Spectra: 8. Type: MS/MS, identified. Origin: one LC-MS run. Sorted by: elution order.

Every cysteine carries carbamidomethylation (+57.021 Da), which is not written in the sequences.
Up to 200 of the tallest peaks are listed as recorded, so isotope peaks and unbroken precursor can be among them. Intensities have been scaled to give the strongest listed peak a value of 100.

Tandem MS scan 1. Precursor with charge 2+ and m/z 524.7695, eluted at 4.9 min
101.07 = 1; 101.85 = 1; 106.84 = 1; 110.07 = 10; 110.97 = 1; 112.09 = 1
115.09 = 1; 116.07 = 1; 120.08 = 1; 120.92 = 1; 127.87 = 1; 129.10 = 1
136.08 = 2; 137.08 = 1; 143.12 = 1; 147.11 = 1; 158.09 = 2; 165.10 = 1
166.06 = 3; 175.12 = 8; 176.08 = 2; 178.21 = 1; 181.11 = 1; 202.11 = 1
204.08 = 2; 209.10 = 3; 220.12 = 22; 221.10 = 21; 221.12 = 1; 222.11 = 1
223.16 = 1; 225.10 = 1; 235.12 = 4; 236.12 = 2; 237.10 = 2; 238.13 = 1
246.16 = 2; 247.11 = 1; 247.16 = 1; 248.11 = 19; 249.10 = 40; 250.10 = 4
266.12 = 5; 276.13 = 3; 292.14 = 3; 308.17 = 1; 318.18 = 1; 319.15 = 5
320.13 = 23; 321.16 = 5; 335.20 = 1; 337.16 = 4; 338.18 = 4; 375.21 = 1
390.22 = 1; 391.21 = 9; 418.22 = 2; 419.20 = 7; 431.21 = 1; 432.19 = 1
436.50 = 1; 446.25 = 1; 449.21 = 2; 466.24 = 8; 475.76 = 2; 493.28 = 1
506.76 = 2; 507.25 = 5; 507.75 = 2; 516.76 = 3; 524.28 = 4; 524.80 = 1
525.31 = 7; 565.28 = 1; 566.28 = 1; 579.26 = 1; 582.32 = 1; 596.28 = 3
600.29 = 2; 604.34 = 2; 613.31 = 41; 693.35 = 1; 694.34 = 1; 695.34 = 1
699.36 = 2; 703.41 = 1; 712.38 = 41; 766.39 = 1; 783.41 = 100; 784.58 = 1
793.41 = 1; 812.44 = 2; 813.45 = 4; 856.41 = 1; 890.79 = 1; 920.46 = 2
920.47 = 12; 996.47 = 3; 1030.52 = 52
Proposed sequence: QHAVFQYR
Probability: 0.99
Mass error: -0.5 ppm
Cleavages seen: 7 of 7
Ion assignments: 101.07 (a1) | 110.07 (immonium H) | 112.09 (immonium R-NH3) | 120.08 (immonium F) | 136.08 (immonium Y) | 137.08 (immonium Y M+1) | 158.09 (y1-NH3) | 175.12 (y1) | 181.11 (HA-CO internal) | 209.10 (HA internal) | 238.13 (a2) | 248.11 (b2-H2O) | 249.10 (b2-NH3) | 250.10 (b2-NH3 M+1) | 266.12 (b2) | 276.13 (FQ internal) | 308.17 (HAV internal) | 318.18 (AVF internal) | 319.15 (b3-H2O) | 320.13 (b3-NH3) | 321.16 (y2-NH3) | 337.16 (b3) | 338.18 (y2) | 375.21 (VFQ internal) | 418.22 (b4-H2O) | 419.20 (b4-NH3) | 449.21 (y3-NH3) | 466.24 (y3) | 565.28 (b5-H2O) | 596.28 (y4-NH3) | 613.31 (y4) | 693.35 (b6-H2O) | 695.34 (y5-NH3) | 712.38 (y5) | 766.39 (y6-NH3) | 783.41 (y6) | 856.41 (b7-H2O) | 920.47 (y7)

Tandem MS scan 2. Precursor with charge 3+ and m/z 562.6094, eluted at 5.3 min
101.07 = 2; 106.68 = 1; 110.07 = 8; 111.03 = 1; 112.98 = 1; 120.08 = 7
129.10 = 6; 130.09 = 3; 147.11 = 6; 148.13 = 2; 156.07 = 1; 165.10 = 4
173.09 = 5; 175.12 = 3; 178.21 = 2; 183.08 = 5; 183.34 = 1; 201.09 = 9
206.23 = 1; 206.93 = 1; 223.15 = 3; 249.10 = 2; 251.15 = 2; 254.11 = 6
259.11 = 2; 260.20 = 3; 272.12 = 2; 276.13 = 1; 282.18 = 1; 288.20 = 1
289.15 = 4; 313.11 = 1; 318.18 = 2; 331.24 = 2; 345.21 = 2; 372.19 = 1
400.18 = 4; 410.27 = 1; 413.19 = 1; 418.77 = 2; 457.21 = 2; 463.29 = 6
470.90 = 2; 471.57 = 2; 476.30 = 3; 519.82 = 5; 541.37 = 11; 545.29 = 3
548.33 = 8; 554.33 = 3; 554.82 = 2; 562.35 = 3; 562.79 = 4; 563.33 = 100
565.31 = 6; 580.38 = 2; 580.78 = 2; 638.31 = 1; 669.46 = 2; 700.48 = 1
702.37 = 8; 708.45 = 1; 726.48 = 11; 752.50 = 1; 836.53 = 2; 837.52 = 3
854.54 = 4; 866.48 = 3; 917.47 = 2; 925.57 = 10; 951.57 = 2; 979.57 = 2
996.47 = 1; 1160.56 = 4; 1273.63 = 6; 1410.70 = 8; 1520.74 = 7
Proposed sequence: FQHLNESQHNYLR
Probability: 0.99
Mass error: -0.4 ppm
Cleavages seen: 7 of 12
Ion assignments: 101.07 (immonium Q) | 110.07 (immonium H) | 120.08 (immonium F) | 175.12 (y1) | 259.11 (b2-NH3) | 276.13 (b2) | 288.20 (y2) | 413.19 (b3) | 470.90 (y11 3+) | 565.31 (y4) | 580.78 (y9 2+) | 702.37 (y5) | 1160.56 (y9) | 1273.63 (y10) | 1410.70 (y11) | 1520.74 (y12-H2O)

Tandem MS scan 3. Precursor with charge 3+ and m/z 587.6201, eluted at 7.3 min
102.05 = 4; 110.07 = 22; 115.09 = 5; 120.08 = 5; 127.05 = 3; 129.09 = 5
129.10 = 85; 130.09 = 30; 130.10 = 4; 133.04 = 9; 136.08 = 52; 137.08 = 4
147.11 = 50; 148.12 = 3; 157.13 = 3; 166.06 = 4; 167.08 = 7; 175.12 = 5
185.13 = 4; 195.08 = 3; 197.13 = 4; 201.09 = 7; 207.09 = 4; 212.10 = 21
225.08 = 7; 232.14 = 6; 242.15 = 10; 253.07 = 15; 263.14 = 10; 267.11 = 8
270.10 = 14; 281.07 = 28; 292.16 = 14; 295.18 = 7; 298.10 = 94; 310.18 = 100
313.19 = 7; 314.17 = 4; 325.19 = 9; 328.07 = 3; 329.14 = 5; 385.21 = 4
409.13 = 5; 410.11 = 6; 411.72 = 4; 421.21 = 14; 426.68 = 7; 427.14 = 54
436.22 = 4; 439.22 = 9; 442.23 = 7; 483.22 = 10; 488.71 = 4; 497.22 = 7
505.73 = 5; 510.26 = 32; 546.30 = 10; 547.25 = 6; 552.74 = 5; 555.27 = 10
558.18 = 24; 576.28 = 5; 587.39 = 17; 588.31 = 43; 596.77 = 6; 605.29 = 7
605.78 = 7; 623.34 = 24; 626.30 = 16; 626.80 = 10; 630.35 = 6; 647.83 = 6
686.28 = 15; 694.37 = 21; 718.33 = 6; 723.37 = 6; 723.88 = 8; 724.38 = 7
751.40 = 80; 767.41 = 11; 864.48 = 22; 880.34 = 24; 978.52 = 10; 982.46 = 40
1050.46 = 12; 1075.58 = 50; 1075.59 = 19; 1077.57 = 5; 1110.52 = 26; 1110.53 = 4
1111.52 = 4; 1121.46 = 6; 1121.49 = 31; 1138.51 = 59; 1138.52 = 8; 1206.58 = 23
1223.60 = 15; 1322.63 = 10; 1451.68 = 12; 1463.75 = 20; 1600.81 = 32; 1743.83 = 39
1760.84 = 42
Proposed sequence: CHEMKPNLGAIAEYK
Probability: 0.99
Mass error: -0.1 ppm
Cleavages seen: 14 of 14
Ion assignments: 102.05 (immonium E) | 110.07 (immonium H) | 129.10 (y1-H2O) | 130.09 (y1-NH3) | 130.10 (y1-H2O M+1) | 133.04 (a1) | 136.08 (immonium Y) | 137.08 (immonium Y M+1) | 147.11 (y1) | 148.12 (y1 M+1) | 157.13 (AI-CO internal) | 185.13 (AI internal) | 201.09 (AE internal) | 212.10 (PN internal) | 242.15 (LGA internal) | 267.11 (HE internal) | 270.10 (a2) | 292.16 (y2-H2O) | 298.10 (b2) | 310.18 (y2) | 313.19 (GAIA internal) | 314.17 (IAE internal) | 325.19 (PNL internal) | 385.21 (AIAE internal) | 409.13 (b3-H2O) | 421.21 (y3-H2O) | 427.14 (b3) | 439.22 (y3) | 497.22 (b8-NH3 2+) | 505.73 (b8 2+) | 510.26 (y4) | 558.18 (b4) | 623.34 (y5) | 626.30 (b11 2+) | 686.28 (b5) | 694.37 (y6) | 723.37 (y13-H2O 2+) | 751.40 (y7) | 864.48 (y8) | 880.34 (b7-NH3) | 978.52 (y9) | 1050.46 (b9-NH3) | 1075.58 (y10) | 1110.52 (a10) | 1111.52 (a10 M+1) | 1121.49 (b10-NH3) | 1138.51 (b10) | 1322.63 (b12) | 1451.68 (b13) | 1463.75 (y13) | 1600.81 (y14) | 1760.84 (prec)

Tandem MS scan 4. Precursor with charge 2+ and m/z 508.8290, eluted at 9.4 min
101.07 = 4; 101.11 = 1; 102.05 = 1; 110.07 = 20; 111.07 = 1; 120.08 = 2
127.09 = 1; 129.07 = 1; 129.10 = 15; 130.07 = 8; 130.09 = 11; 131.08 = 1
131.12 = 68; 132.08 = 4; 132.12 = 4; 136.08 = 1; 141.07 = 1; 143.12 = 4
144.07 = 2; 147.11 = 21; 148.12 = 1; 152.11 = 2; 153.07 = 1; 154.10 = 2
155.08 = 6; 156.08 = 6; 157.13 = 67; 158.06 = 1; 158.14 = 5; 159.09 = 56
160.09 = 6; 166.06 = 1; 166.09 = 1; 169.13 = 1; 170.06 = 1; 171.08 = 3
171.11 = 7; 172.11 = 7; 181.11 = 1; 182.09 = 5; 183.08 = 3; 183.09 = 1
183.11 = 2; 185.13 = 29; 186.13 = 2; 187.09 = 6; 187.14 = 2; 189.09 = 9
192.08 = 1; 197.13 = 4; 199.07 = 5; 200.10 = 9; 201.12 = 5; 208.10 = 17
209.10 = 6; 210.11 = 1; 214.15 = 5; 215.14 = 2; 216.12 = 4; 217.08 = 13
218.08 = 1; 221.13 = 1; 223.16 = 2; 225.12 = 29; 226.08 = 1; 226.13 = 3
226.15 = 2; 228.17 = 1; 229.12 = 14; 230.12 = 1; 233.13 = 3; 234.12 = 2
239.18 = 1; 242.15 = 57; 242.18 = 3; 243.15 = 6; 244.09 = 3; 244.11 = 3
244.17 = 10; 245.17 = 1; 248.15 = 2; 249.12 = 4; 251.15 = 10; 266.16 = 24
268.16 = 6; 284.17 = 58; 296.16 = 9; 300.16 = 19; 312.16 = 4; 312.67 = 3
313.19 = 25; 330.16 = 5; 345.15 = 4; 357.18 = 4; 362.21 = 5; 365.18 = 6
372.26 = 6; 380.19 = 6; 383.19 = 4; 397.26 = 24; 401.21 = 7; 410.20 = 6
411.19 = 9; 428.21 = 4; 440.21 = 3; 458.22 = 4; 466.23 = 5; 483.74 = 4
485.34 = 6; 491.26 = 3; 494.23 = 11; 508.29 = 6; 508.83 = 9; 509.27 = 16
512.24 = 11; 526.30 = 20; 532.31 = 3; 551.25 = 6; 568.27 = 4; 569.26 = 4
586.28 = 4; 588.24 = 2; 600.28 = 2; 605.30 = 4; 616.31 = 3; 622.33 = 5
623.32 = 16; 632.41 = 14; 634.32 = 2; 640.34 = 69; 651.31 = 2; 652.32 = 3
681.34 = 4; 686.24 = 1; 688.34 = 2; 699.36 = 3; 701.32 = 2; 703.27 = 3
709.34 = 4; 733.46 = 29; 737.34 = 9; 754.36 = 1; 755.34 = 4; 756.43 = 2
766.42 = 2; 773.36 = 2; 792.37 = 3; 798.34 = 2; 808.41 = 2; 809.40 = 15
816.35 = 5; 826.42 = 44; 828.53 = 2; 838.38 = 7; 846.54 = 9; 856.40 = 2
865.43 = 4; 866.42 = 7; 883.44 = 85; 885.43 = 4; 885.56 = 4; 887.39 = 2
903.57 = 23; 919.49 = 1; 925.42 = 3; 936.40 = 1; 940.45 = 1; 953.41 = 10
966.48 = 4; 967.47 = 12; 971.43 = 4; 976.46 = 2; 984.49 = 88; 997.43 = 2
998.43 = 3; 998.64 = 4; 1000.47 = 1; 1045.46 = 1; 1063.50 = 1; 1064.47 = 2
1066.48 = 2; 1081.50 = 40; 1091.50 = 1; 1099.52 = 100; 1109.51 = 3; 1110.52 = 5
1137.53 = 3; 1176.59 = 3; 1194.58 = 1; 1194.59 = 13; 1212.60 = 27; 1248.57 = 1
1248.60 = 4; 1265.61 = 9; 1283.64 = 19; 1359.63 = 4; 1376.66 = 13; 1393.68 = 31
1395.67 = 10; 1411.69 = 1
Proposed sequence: LGLTFLKPK
Probability: 0.90
Mass error: +0.4 ppm
Cleavages seen: 8 of 8
Ion assignments: 101.11 (immonium K) | 120.08 (immonium F) | 129.10 (y1-H2O) | 130.09 (y1-NH3) | 143.12 (a2) | 147.11 (y1) | 148.12 (y1 M+1) | 171.11 (b2) | 226.15 (y2-H2O) | 244.17 (y2) | 245.17 (y2 M+1) | 372.26 (y3) | 485.34 (y4) | 508.83 (prec 2+) | 532.31 (b5) | 632.41 (y5) | 733.46 (y6) | 828.53 (y7-H2O) | 846.54 (y7) | 885.56 (y8-H2O) | 903.57 (y8)

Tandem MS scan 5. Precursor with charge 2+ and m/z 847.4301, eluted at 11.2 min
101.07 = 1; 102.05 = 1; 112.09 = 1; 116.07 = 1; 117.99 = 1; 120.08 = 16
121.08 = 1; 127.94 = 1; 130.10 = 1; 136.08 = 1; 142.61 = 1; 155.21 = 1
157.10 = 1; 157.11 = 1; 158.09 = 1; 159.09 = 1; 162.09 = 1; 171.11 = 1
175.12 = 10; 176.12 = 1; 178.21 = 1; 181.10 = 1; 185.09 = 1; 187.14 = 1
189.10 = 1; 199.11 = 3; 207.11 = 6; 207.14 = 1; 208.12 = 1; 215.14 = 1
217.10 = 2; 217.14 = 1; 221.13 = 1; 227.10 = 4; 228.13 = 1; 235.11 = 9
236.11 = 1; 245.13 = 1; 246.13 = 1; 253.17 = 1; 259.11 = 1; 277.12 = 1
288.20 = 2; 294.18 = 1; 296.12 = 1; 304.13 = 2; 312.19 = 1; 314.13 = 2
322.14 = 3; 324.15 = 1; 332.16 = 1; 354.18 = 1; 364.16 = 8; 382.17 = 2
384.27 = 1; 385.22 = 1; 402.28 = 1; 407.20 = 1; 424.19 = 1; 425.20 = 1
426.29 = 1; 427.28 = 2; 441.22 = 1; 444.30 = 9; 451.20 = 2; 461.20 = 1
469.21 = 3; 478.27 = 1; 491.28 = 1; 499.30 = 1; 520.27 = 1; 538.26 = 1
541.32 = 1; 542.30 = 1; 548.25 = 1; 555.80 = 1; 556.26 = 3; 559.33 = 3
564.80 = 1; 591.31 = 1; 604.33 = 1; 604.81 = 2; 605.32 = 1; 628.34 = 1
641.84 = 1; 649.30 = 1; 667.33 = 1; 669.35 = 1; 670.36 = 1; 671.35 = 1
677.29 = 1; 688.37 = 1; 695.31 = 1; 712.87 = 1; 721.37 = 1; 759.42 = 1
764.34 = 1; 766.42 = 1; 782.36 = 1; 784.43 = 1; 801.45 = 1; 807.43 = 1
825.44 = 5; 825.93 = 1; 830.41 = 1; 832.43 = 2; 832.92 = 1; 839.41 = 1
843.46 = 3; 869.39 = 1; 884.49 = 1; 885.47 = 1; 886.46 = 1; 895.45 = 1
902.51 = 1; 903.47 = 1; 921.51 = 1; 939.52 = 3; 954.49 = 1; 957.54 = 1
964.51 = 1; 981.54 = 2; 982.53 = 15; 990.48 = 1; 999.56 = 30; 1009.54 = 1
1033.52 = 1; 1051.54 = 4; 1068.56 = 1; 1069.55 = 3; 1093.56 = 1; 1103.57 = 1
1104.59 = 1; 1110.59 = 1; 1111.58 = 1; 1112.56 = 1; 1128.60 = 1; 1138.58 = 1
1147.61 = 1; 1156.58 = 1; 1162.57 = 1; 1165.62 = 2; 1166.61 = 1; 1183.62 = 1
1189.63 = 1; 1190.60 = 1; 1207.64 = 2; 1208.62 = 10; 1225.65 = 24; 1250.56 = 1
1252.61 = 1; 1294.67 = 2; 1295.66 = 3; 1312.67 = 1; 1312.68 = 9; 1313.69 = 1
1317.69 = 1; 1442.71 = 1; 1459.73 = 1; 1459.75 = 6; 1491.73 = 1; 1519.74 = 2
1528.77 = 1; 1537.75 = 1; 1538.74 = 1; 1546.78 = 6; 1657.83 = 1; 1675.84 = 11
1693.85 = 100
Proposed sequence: FSFSPEPTLEDIRR
Probability: 0.99
Mass error: -0.9 ppm
Cleavages seen: 12 of 13
Ion assignments: 102.05 (immonium E) | 112.09 (immonium R-NH3) | 120.08 (immonium F) | 121.08 (immonium F M+1) | 157.10 (SP-CO internal) | 157.11 (y1-H2O) | 158.09 (y1-NH3) | 171.11 (PT-CO internal) | 175.12 (y1) | 176.12 (y1 M+1) | 181.10 (PT-H2O internal) | 185.09 (SP internal) | 187.14 (TL-CO internal) | 199.11 (PT internal) | 207.11 (a2) | 208.12 (a2 M+1) | 215.14 (TL internal) | 217.10 (b2-H2O) | 227.10 (PE internal) | 235.11 (b2) | 236.11 (b2 M+1) | 294.18 (PTL-H2O internal) | 296.12 (SPE-H2O internal) | 304.13 (SFS-H2O internal) | 312.19 (PTL internal) | 314.13 (SPE internal) | 322.14 (SFS internal) | 324.15 (PEP internal) | 332.16 (FSP internal) | 354.18 (a3) | 364.16 (b3-H2O) | 382.17 (b3) | 385.22 (DIR internal) | 425.20 (PEPT internal) | 426.29 (y3-H2O) | 427.28 (y3-NH3) | 444.30 (y3) | 451.20 (b4-H2O) | 461.20 (FSPE internal) | 469.21 (b4) | 491.28 (y8-H2O 2+) | 541.32 (y4-H2O) | 542.30 (y4-NH3) | 548.25 (b5-H2O) | 555.80 (y9-H2O 2+) | 556.26 (PTLED internal) | 559.33 (y4) | 564.80 (y9 2+) | 604.33 (y10-H2O 2+) | 604.81 (y10-NH3 2+) | 605.32 (y10-NH3 2+ M+1) | 667.33 (PEPTLE internal) | 670.36 (y5-H2O) | 671.35 (y5-NH3) | 677.29 (b6-H2O) | 688.37 (y5) | 695.31 (b6) | 721.37 (y12-H2O 2+) | 784.43 (y6-NH3) | 801.45 (y6) | 884.49 (y7-H2O) | 885.47 (y7-NH3) | 902.51 (y7) | 981.54 (y8-H2O) | 982.53 (y8-NH3) | 999.56 (y8) | 1110.59 (y9-H2O) | 1111.58 (y9-NH3) | 1128.60 (y9) | 1207.64 (y10-H2O) | 1208.62 (y10-NH3) | 1225.65 (y10) | 1250.56 (b11) | 1294.67 (y11-H2O) | 1295.66 (y11-NH3) | 1312.68 (y11) | 1313.69 (y11 M+1) | 1459.75 (y12) | 1519.74 (b13) | 1528.77 (y13-H2O) | 1546.78 (y13) | 1693.85 (prec)

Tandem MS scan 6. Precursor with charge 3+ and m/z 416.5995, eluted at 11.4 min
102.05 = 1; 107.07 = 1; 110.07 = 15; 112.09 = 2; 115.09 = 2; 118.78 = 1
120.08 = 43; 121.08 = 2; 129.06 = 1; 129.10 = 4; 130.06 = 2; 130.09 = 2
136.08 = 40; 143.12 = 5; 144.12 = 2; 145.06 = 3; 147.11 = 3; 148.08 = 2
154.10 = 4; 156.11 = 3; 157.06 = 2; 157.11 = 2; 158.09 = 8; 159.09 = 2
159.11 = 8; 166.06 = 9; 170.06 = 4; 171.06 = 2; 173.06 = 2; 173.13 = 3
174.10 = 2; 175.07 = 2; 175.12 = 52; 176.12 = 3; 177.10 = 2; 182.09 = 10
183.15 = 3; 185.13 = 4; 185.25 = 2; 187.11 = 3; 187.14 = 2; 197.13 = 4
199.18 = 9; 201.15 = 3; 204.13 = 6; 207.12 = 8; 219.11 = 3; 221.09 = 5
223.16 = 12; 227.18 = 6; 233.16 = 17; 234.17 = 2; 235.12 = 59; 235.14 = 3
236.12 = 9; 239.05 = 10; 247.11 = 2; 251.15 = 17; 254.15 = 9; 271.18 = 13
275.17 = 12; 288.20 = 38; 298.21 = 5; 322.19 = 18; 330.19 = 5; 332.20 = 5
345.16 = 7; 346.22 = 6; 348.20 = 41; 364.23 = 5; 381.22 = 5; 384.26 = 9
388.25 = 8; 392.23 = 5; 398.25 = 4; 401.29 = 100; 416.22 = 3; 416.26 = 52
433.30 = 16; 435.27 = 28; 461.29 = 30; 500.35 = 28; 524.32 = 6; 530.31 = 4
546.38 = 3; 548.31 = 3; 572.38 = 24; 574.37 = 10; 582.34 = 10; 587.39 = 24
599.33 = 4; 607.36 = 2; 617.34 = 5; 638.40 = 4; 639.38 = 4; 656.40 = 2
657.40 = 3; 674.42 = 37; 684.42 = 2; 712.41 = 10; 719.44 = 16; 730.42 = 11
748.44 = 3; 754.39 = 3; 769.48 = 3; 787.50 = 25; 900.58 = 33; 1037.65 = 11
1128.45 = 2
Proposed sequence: IPHLISSVLLR
Probability: 0.99
Mass error: +0.4 ppm
Cleavages seen: 9 of 10
Ion assignments: 110.07 (immonium H) | 112.09 (immonium R-NH3) | 157.06 (SS-H2O internal) | 157.11 (y1-H2O) | 158.09 (y1-NH3) | 159.11 (SV-CO internal) | 175.07 (SS internal) | 175.12 (y1) | 176.12 (y1 M+1) | 183.15 (a2) | 187.11 (SV internal) | 199.18 (LI-CO internal) | 201.15 (y3 2+) | 207.12 (PH-CO internal) | 223.16 (HL-CO internal) | 227.18 (LI internal) | 235.12 (PH internal) | 236.12 (PH internal M+1) | 251.15 (HL internal) | 271.18 (y2-NH3) | 288.20 (y2) | 330.19 (b3-H2O) | 348.20 (b3) | 364.23 (HLI internal) | 384.26 (y3-NH3) | 401.29 (y3) | 461.29 (b4) | 500.35 (y4) | 574.37 (b5) | 587.39 (y5) | 656.40 (y6-H2O) | 674.42 (y6) | 730.42 (b7-H2O) | 748.44 (b7) | 769.48 (y7-H2O) | 787.50 (y7) | 900.58 (y8) | 1037.65 (y9)

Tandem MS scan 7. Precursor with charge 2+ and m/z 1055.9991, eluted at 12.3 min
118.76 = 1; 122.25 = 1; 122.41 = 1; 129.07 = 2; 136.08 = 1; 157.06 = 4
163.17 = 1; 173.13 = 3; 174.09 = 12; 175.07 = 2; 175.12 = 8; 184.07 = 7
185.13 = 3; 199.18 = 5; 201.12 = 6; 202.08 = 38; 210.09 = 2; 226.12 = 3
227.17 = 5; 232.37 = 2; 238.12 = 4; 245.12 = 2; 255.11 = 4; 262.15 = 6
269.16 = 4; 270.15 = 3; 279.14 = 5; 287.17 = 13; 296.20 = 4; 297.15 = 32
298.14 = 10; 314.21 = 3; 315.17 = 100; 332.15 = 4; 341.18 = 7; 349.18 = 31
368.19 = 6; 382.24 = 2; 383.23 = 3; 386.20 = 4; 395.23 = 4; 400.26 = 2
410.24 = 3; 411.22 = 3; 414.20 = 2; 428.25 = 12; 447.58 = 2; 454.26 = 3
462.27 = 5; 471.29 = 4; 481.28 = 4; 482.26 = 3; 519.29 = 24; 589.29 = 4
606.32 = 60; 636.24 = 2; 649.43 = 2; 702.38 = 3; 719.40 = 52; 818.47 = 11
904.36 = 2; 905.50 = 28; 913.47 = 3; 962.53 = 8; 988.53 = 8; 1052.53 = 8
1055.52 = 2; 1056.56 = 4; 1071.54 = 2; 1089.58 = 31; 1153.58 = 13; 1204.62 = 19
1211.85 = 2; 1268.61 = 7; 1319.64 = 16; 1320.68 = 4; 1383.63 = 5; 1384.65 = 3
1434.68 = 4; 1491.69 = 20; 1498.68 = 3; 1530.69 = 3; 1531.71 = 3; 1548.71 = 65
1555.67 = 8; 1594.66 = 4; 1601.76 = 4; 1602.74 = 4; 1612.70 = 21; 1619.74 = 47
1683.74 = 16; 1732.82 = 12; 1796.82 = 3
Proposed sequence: NSLLAGGDDDTM(+15.99)SVISGISSR
Probability: 0.99
Mass error: -0.6 ppm
Cleavages seen: 19 of 20
Ion assignments: 129.07 (AG internal) | 157.06 (SS-H2O internal) | 173.13 (SL-CO internal) | 174.09 (a2) | 175.07 (SS internal) | 175.12 (y1) | 184.07 (b2-H2O) | 185.13 (LA internal) | 199.18 (LL-CO internal) | 201.12 (SL internal) | 202.08 (b2) | 227.17 (LL internal) | 245.12 (y2-NH3) | 262.15 (y2) | 287.17 (a3) | 296.20 (SLL-H2O internal) | 297.15 (b3-H2O) | 298.14 (b3-NH3) | 314.21 (SLL internal) | 315.17 (b3) | 332.15 (y3-NH3) | 349.18 (y3) | 400.26 (a4) | 410.24 (b4-H2O) | 411.22 (b4-NH3) | 428.25 (b4) | 462.27 (y4) | 481.28 (b5-H2O) | 482.26 (b5-NH3) | 519.29 (y5) | 589.29 (y6-NH3) | 606.32 (y6) | 702.38 (y7-NH3) | 719.40 (y7) | 818.47 (y8) | 905.50 (y9) | 988.53 (y10-CH4SO) | 1052.53 (y10) | 1089.58 (y11-CH4SO) | 1153.58 (y11) | 1204.62 (y12-CH4SO) | 1268.61 (y12) | 1319.64 (y13-CH4SO) | 1383.63 (y13) | 1491.69 (y15-CH4SO) | 1498.68 (y14) | 1548.71 (y16-CH4SO) | 1555.67 (y15) | 1612.70 (y16) | 1619.74 (y17-CH4SO) | 1683.74 (y17) | 1732.82 (y18-CH4SO) | 1796.82 (y18)

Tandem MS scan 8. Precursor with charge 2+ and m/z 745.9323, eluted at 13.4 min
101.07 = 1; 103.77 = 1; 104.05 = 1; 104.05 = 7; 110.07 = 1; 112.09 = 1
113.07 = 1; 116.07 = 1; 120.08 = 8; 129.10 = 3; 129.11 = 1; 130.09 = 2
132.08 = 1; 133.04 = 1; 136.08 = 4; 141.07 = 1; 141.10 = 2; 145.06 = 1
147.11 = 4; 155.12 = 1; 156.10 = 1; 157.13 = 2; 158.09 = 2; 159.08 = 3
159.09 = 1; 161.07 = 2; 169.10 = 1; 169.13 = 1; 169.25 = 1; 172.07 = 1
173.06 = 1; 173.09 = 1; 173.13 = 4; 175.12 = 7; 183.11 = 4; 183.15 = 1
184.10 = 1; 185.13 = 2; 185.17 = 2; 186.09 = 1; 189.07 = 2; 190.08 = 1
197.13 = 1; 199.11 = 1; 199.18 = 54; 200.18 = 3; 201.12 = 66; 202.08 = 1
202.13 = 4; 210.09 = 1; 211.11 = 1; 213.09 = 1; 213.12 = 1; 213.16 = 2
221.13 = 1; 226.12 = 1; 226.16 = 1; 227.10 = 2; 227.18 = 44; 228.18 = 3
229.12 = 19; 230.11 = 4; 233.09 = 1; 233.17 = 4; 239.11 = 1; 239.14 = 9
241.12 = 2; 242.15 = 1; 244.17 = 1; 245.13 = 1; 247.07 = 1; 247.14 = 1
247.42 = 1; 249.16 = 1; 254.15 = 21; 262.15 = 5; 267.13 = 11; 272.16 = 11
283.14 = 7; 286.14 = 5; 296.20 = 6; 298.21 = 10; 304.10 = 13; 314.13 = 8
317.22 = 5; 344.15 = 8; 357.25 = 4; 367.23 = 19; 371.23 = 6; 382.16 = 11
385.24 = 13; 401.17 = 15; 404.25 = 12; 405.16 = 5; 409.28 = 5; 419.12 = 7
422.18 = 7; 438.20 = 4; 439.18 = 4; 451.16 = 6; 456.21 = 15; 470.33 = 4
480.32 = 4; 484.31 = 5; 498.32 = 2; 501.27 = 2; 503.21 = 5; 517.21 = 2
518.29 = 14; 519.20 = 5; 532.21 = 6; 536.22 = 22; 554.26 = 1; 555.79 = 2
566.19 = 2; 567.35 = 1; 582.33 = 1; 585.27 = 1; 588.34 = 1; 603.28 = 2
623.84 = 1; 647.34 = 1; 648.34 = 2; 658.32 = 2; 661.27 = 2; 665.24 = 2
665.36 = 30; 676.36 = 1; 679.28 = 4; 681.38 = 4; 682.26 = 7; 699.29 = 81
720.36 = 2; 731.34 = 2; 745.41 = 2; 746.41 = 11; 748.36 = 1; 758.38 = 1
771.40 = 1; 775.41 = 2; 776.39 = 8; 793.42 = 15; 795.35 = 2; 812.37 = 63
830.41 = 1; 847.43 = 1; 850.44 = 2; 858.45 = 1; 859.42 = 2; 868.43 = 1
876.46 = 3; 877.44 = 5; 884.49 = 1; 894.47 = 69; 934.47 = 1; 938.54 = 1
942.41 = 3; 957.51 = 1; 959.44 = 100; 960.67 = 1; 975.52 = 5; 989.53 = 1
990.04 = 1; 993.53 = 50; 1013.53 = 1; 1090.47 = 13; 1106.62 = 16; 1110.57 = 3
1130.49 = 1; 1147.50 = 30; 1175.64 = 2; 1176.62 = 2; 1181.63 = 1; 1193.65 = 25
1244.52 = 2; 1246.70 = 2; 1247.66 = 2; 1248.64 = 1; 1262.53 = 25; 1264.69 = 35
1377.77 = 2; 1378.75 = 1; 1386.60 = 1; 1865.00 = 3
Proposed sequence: ILASLVTQFNSGLK
Probability: 0.99
Mass error: -0.3 ppm
Cleavages seen: 12 of 13
Ion assignments: 101.07 (immonium Q) | 120.08 (immonium F) | 129.10 (y1-H2O) | 130.09 (y1-NH3) | 147.11 (y1) | 199.18 (a2) | 200.18 (a2 M+1) | 227.18 (b2) | 228.18 (b2 M+1) | 254.15 (LAS-H2O internal) | 272.16 (LAS internal) | 298.21 (b3) | 317.22 (y3) | 357.25 (a4) | 367.23 (b4-H2O) | 371.23 (ASLV internal) | 385.24 (b4) | 404.25 (y4) | 470.33 (a5) | 480.32 (b5-H2O) | 498.32 (b5) | 501.27 (y5-NH3) | 518.29 (y5) | 623.84 (y12-H2O 2+) | 648.34 (y6-NH3) | 665.36 (y6) | 775.41 (y7-H2O) | 776.39 (y7-NH3) | 793.42 (y7) | 876.46 (y8-H2O) | 877.44 (y8-NH3) | 894.47 (y8) | 975.52 (y9-H2O) | 993.53 (y9) | 1106.62 (y10) | 1175.64 (y11-H2O) | 1176.62 (y11-NH3) | 1193.65 (y11) | 1247.66 (y12-NH3) | 1264.69 (y12) | 1377.77 (y13)
Looks chimeric with: DLDGMFIYNCSR (2+), giving 175.12 (y1) | 229.12 (b2) | 262.15 (y2) | 344.15 (b3) | 401.17 (b4) | 422.18 (y3) | 532.21 (b5) | 536.22 (y4) | 679.28 (b6) | 699.29 (y5) | 812.37 (y6) | 959.44 (y7) | 1090.47 (y8) | 1147.50 (y9) | 1262.53 (y10)

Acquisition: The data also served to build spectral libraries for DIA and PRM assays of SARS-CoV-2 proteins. Proteins were proteolysed with trypsin. The measurements were made on Orbitrap Fusion Lumos.